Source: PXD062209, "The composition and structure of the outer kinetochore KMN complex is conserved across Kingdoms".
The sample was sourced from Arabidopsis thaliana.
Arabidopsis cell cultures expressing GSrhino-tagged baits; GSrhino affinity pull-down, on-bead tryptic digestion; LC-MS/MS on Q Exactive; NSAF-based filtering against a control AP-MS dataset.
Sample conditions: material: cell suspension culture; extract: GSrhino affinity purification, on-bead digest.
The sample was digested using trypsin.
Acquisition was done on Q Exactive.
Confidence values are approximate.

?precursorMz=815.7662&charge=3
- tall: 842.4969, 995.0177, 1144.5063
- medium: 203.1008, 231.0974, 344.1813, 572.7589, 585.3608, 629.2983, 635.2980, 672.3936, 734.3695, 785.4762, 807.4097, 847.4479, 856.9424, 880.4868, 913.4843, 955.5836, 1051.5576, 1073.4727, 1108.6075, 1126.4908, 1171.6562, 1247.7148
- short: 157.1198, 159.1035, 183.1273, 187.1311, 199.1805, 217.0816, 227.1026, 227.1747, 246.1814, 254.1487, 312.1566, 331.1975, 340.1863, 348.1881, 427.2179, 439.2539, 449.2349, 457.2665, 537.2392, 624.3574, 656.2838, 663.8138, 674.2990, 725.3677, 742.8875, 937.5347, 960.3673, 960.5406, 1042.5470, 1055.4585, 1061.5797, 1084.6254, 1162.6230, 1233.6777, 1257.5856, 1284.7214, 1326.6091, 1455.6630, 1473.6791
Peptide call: TEILYLVENHATTIIVGETGSGK
Reliability: almost certain
Modifications: none
Theoretical neutral mass: 2444.2799 Da
Precursor error: -1.3 ppm
Explained intensity: 37%
From protein: Probable pre-mRNA-splicing factor ATP-dependent RNA helicase DEAH9 (At4g18465, F4JRJ6)
Protein positions: 55-77
Organism: Arabidopsis thaliana
Neutral mass: 2444.277 Da
Fragment matches:
  995.0177 y19++
  231.0974 b2
  1051.5576 y20++
  913.4843 y18++
  734.3695 y8
  344.1813 b3
  635.2980 y7
  203.1008 a2
  847.4479 y9
  856.9424 y17++
  807.4097 y16++
  1162.6230 y12
  449.2349 y5
  1233.6777 y13
  1061.5797 y11
  457.2665 b4
  439.2539 b4-H2O
  1042.5470 y20-H2O++
  742.8875 y15++
  960.5406 y10
  348.1881 y4